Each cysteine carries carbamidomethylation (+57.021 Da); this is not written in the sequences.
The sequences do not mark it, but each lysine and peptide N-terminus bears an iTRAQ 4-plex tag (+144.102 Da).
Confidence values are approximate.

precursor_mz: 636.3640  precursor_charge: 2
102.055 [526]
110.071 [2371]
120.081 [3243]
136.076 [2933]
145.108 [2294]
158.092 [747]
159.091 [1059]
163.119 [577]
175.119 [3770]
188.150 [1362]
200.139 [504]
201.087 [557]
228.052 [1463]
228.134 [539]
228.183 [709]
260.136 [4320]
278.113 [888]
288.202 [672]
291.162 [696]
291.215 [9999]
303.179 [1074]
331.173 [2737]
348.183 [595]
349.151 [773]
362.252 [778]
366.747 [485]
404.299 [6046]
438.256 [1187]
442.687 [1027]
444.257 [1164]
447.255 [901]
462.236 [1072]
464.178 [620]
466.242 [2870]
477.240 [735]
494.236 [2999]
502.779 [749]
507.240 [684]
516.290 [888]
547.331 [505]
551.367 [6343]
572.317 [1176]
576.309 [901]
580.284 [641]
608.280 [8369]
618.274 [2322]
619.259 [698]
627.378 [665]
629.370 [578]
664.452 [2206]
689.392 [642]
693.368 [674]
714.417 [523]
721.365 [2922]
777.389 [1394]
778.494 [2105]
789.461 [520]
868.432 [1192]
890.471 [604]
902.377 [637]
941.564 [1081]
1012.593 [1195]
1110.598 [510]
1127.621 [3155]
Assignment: DAYNIFLK - confident
Error: -2.4 ppm | Protein: Leucine-rich PPR motif-containing protein, mitochondrial (Lrpprc, Q6PB66)
Peak labels:
102.055 [526] (unassigned)
110.071 [2371] (unassigned)
120.081 [3243] (imm F)
136.076 [2933] (imm Y)
145.108 [2294] (whole tag)
158.092 [747] (unassigned)
159.091 [1059] (unassigned)
163.119 [577] (unassigned)
175.119 [3770] (unassigned)
188.150 [1362] (unassigned)
200.139 [504] (internal NI-CO)
201.087 [557] (unassigned)
228.052 [1463] (unassigned)
228.134 [539] (internal NI)
228.183 [709] (unassigned)
260.136 [4320] (b1)
278.113 [888] (internal YN)
288.202 [672] (unassigned)
291.162 [696] (unassigned)
291.215 [9999] (y1)
303.179 [1074] (a2)
331.173 [2737] (b2)
348.183 [595] (unassigned)
349.151 [773] (internal AYN)
362.252 [778] (unassigned)
366.747 [485] (unassigned)
404.299 [6046] (y2)
438.256 [1187] (unassigned)
442.687 [1027] (unassigned)
444.257 [1164] (unassigned)
447.255 [901] (unassigned)
462.236 [1072] (internal AYNI)
464.178 [620] (unassigned)
466.242 [2870] (a3)
477.240 [735] (unassigned)
494.236 [2999] (b3)
502.779 [749] (unassigned)
507.240 [684] (unassigned)
516.290 [888] (unassigned)
547.331 [505] (unassigned)
551.367 [6343] (y3)
572.317 [1176] (unassigned)
576.309 [901] (unassigned)
580.284 [641] (a4)
608.280 [8369] (b4)
618.274 [2322] (unassigned)
619.259 [698] (unassigned)
627.378 [665] (unassigned)
629.370 [578] (unassigned)
664.452 [2206] (y4)
689.392 [642] (unassigned)
693.368 [674] (a5)
714.417 [523] (unassigned)
721.365 [2922] (b5)
777.389 [1394] (unassigned)
778.494 [2105] (y5)
789.461 [520] (unassigned)
868.432 [1192] (b6)
890.471 [604] (unassigned)
902.377 [637] (unassigned)
941.564 [1081] (y6)
1012.593 [1195] (y7)
1110.598 [510] (unassigned)
1127.621 [3155] (unassigned)

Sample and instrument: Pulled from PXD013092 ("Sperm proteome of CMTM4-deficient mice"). organism=Mus musculus. Sample details: material: sperm; itraq mix: Cmtm4 knockout and wild type. The digesting enzyme was trypsin. Spectra from Q Exactive.